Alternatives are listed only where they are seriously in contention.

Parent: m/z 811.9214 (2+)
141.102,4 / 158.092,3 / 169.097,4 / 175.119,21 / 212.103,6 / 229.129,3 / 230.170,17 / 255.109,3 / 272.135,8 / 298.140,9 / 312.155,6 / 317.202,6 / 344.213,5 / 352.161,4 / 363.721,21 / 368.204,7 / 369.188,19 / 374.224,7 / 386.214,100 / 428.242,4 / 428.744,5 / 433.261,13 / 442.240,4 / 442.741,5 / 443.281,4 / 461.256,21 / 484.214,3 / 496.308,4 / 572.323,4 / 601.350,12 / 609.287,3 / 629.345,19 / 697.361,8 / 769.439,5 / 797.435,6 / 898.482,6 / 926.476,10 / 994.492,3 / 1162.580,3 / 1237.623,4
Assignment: [+229.1629]-SGSPAPAEPVDPNR - 99%
Error: +1.2 ppm; Matched intensity: 83%; Organism: Rattus norvegicus; Measured neutral mass: 1621.828 Da
Annotated peaks:
141.102,4 int(PA-CO) / 158.092,3 y1-NH3 / 169.097,4 int(PA) / 175.119,21 y1 / 212.103,6 int(PN) / 229.129,3 unassigned / 230.170,17 intact tag / 255.109,3 unassigned / 272.135,8 y2-NH3 / 298.140,9 int(PAE) / 312.155,6 int(PVD) / 317.202,6 b1 / 344.213,5 unassigned / 352.161,4 unassigned / 363.721,21 unassigned / 368.204,7 y3-H2O / 369.188,19 y3-NH3 / 374.224,7 b2 / 386.214,100 y3 / 428.242,4 unassigned / 428.744,5 unassigned / 433.261,13 a3 / 442.240,4 unassigned / 442.741,5 unassigned / 443.281,4 unassigned / 461.256,21 b3 / 484.214,3 y4-NH3 / 496.308,4 unassigned / 572.323,4 unassigned / 601.350,12 a5 / 609.287,3 int(PAEPVD) / 629.345,19 b5 / 697.361,8 y6 / 769.439,5 a7 / 797.435,6 b7 / 898.482,6 a8 / 926.476,10 b8 / 994.492,3 y9 / 1162.580,3 y11 / 1237.623,4 b11

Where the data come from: The sample is from Rattus norvegicus. Recorded for this sample: material: whole brain. Digestion enzyme: trypsin. Which instrument and fragmentation? Orbitrap Fusion and HCD.